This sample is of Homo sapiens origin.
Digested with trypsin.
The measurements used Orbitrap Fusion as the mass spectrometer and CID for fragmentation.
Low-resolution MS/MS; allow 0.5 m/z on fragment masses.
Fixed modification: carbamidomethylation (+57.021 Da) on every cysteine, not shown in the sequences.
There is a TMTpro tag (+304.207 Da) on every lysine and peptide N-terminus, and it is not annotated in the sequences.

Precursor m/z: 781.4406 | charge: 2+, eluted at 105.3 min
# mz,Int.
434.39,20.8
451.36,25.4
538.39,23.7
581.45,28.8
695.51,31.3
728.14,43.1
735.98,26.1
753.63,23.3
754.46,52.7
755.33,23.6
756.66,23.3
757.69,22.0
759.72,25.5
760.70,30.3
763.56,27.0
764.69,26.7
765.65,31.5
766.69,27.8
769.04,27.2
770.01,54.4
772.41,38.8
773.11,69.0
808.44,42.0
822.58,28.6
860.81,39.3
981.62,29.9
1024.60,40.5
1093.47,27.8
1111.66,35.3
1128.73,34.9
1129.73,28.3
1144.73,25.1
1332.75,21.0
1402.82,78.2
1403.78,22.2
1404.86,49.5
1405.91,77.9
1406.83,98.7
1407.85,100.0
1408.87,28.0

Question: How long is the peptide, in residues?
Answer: 8 residues in total.

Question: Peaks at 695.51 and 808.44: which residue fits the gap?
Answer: Observed difference: 112.93. Matching residue: leucine or isoleucine (L/I). Residue mass: 113.08.

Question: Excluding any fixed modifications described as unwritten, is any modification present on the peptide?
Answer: No, there is none to report.

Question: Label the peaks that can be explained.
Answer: 451.36 y1, 538.39 y2, 754.46 y4, 981.62 y6, 1128.73 y7, 581.45 b2, 695.51 b3, 808.44 b4, 1024.60 b6, 1111.66 b7, 434.39 b1 or y1-NH3, 772.41 prec-H2O^2, 755.33 y4 isotope, 1129.73 y7 isotope

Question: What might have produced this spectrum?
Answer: EFNLSESK
Match confidence: 98%
Other candidates: -

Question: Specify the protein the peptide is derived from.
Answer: Intermembrane lipid transfer protein VPS13B (VPS13B, Q7Z7G8), residues 2395 to 2402.

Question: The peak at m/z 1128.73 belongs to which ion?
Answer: You are looking at y7 at m/z 1128.73, which corresponds to the last 7 residues (FNLSESK), charge 1+.